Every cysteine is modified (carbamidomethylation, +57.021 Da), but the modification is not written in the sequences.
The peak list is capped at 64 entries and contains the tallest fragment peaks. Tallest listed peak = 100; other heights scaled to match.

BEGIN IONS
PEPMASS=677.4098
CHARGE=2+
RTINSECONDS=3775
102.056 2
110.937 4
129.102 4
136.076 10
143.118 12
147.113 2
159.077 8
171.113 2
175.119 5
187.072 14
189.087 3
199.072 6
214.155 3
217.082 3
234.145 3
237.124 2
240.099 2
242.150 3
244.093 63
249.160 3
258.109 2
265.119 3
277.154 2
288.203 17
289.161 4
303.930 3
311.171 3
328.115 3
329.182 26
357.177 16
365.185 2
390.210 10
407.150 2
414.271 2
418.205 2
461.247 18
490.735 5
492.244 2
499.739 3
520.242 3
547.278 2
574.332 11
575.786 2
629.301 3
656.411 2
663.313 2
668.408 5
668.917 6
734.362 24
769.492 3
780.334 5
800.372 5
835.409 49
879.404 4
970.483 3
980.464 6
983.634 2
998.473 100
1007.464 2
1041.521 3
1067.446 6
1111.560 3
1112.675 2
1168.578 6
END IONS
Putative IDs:
1) QLETILNKPGLK (fairly high)
Chemical formula: C61H108N16O18
Theoretical neutral mass: 1352.8028 Da
Mass error: +1.7 ppm
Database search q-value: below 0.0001
Residues the ladder does not order: Q1-L2, T4-I5, N7-K8, P9-L11
Peak labels: 102.06 = immonium E | 129.10 = y1-H2O | 147.11 = y1 | 214.16 = a2 | 242.15 = b2 | 414.27 = y4 | 656.41 = y6 | 668.41 = p-H2O 2+ | 769.49 = y7 | 983.63 = y9 | 1112.68 = y10
Probably mixed in: DAGIYTCIATNR [z=2] - 175.12 = y1 | 187.07 = b2 | 244.09 = b3 | 289.16 = y2 | 357.18 = b4 | 390.21 = y3 | 461.25 = y4 | 520.24 = b5 | 574.33 = y5 | 734.36 = y6 | 835.41 = y7 | 998.47 = y8 | 1111.56 = y9 | 1168.58 = y10

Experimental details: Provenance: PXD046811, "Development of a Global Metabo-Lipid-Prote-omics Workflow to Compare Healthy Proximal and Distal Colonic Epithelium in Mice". The sample comes from Mus musculus. Sample details: genotype: wild type; health: healthy. Proteins were digested with trypsin. Instrument and fragmentation method: Q Exactive HF-X, HCD.